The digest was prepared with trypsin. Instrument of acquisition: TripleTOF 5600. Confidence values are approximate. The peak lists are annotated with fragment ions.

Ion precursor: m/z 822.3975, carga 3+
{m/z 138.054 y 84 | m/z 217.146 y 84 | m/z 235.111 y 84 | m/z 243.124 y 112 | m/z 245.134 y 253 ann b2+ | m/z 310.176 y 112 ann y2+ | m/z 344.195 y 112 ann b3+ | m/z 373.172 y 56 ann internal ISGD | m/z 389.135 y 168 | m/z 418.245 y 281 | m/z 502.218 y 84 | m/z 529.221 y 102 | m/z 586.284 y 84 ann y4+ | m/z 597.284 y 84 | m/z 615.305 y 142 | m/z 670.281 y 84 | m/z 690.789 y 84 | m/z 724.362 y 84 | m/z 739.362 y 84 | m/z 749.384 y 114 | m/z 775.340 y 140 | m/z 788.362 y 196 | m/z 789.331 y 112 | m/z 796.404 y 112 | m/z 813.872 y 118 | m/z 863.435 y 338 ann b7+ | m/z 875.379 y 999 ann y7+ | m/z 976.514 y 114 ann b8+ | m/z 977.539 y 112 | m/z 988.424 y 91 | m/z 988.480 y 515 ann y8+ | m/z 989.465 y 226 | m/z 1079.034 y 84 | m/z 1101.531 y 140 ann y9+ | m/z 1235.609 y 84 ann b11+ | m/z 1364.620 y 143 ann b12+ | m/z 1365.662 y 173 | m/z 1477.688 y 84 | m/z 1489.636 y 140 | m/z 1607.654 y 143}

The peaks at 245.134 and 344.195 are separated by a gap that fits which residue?
They sit 99.061 apart, and that matches valine (V) (residue mass 99.068).

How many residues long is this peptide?
21 residues.

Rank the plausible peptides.
MLVYQDLISGDELLSDSFEYK
Est. probability: 99%